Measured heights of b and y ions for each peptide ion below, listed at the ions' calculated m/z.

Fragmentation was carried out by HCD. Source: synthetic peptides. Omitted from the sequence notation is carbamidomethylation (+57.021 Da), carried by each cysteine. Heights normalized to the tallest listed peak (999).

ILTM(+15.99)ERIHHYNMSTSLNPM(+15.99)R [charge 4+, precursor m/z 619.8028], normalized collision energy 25
[210.107]=223 = y3++
[227.175]=237 = b2
[267.129]=180 = y4++
[419.207]=999 = y3
[519.255]=108 = b12+++
[533.250]=828 = y4
[548.266]=109 = b13+++
[646.334]=247 = y5
[733.366]=432 = y6
[750.679]=534 = y18+++
[778.379]=238 = b12++
[788.373]=166 = y19+++
[821.895]=139 = b13++
[834.414]=133 = y7
[872.419]=233 = b14++
[915.935]=572 = b15++
[1029.498]=80 = b17++

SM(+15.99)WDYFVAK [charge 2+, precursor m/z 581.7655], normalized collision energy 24
[147.113]=52 = y1
[218.150]=98 = y2
[235.075]=355 = b2
[317.218]=55 = y3
[421.154]=39 = b3
[464.287]=43 = y4
[464.732]=17 = y7++
[536.181]=22 = b4
[538.250]=105 = y8++
[627.350]=70 = y5
[699.244]=17 = b5
[742.377]=190 = y6
[846.313]=23 = b6
[928.456]=999 = y7
[945.381]=16 = b7
[1016.418]=12 = b8

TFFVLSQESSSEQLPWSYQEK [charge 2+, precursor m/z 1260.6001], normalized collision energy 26
[249.123]=51 = b2
[396.192]=192 = b3
[495.260]=134 = b4
[567.277]=40 = y4
[608.344]=34 = b5
[654.309]=144 = y5
[654.317]=144 = y10++
[840.389]=31 = y6
[937.441]=999 = y7
[952.477]=46 = b8
[1050.526]=150 = y8
[1126.542]=36 = b10
[1178.584]=44 = y9
[1481.691]=46 = y12
[1568.723]=108 = y13
[1583.759]=126 = b14
[1697.765]=85 = y14
[1912.856]=107 = y16

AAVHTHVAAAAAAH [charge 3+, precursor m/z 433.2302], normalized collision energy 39
[143.081]=175 = b2
[156.077]=999 = y1
[220.616]=2 = y5++
[227.114]=289 = y2
[242.150]=20 = b3
[298.151]=110 = y3
[309.161]=96 = b6++
[358.696]=99 = b7++
[369.188]=85 = y4
[379.209]=77 = b4
[394.214]=140 = b8++
[409.717]=11 = y9++
[429.733]=108 = b9++
[440.225]=68 = y5
[460.241]=4 = y10++
[465.251]=34 = b10++
[480.257]=100 = b5
[511.262]=52 = y6
[528.770]=3 = y11++
[536.288]=5 = b12++
[582.299]=50 = y7
[617.315]=120 = b6
[681.368]=14 = y8
[716.384]=20 = b7
[787.421]=19 = b8
[818.427]=7 = y9
[858.458]=15 = b9
[919.474]=2 = y10
[929.495]=11 = b10
[1000.532]=3 = b11
[1071.569]=1 = b12

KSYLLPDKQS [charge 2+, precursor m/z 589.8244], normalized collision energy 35
[106.050]=240 = y1
[216.134]=231 = b2
[234.108]=256 = y2
[362.203]=226 = y3
[379.198]=108 = b3
[409.226]=11 = b7++
[473.274]=14 = b8++
[477.230]=60 = y4
[492.282]=247 = b4
[537.303]=153 = b9++
[574.283]=999 = y5
[605.366]=510 = b5
[687.367]=245 = y6
[702.419]=16 = b6
[800.451]=54 = y7
[817.445]=128 = b7
[945.540]=161 = b8
[963.515]=60 = y8
[1050.547]=98 = y9

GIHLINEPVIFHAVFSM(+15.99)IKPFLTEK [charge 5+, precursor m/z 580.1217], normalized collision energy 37
[147.113]=294 = y1
[171.113]=76 = b2
[276.155]=87 = y2
[308.172]=999 = b3
[367.708]=53 = y6++
[377.203]=246 = y3
[421.256]=665 = b4
[490.287]=181 = y4
[534.340]=278 = b5
[555.301]=105 = y14+++
[604.324]=45 = y15+++
[605.331]=93 = y10++
[637.356]=115 = y5
[648.383]=317 = b6
[678.865]=108 = y11++
[685.883]=34 = b12++
[707.392]=47 = y18+++
[728.399]=60 = y12++
[734.408]=936 = y6
[750.406]=37 = y19+++
[763.918]=163 = y13++
[777.425]=221 = b7
[832.447]=101 = y14++
[862.503]=172 = y7
[874.478]=61 = b8
[874.482]=61 = b23+++
[962.524]=39 = y16++
[975.587]=101 = y8
[1209.655]=66 = y10
[1356.723]=72 = y11

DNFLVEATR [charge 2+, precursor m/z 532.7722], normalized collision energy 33
[175.119]=82 = y1
[230.077]=744 = b2
[276.167]=29 = y2
[288.161]=6 = y5++
[347.204]=166 = y3
[377.146]=288 = b3
[476.246]=469 = y4
[490.230]=36 = b4
[575.315]=999 = y5
[589.298]=4 = b5
[688.399]=642 = y6
[835.467]=316 = y7

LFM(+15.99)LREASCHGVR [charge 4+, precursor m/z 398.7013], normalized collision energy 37
[175.119]=704 = y1
[234.638]=335 = y4++
[261.160]=47 = b2
[274.187]=130 = y2
[314.653]=71 = y5++
[331.209]=999 = y3
[358.169]=50 = y6++
[393.687]=30 = y7++
[468.268]=540 = y4
[536.259]=75 = y9++
[592.801]=261 = y10++
[628.298]=161 = y5
[666.319]=48 = y11++
[715.330]=146 = y6
[786.368]=75 = y7
[915.410]=101 = y8

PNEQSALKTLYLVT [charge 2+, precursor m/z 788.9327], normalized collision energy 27
[120.066]=84 = y1
[212.103]=516 = b2
[219.134]=546 = y2
[332.218]=82 = y3
[341.146]=540 = b3
[434.730]=12 = b8++
[469.204]=610 = b4
[485.254]=102 = b9++
[495.281]=62 = y4
[541.796]=177 = b10++
[556.236]=248 = b5
[608.365]=12 = y5
[623.327]=402 = b11++
[627.273]=357 = b6
[679.869]=727 = b12++
[709.413]=13 = y6
[729.404]=600 = b13++
[740.357]=999 = b7
[837.508]=109 = y7
[868.452]=175 = b8
[950.592]=75 = y8
[969.500]=104 = b9
[1021.629]=40 = y9
[1082.584]=196 = b10
[1108.661]=76 = y10
[1236.720]=37 = y11
[1245.647]=303 = b11
[1358.731]=338 = b12
[1365.762]=66 = y12
[1457.800]=15 = b13

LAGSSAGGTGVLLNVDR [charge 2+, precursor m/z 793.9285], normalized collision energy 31
[175.119]=176 = y1
[185.128]=256 = b2
[242.150]=162 = b3
[290.146]=116 = y2
[329.182]=88 = b4
[389.214]=92 = y3
[416.214]=41 = b5
[487.251]=45 = b6
[503.257]=322 = y4
[544.273]=20 = b7
[616.341]=280 = y5
[701.868]=34 = y15++
[702.342]=21 = b9
[729.425]=434 = y6
[737.386]=43 = y16++
[759.363]=20 = b10
[828.494]=131 = y7
[858.432]=28 = b11
[885.515]=451 = y8
[971.516]=28 = b12
[986.563]=220 = y9
[1043.584]=338 = y10
[1100.606]=999 = y11
[1171.643]=399 = y12
[1258.675]=322 = y13
[1345.707]=59 = y14
[1402.729]=156 = y15
[1473.766]=29 = y16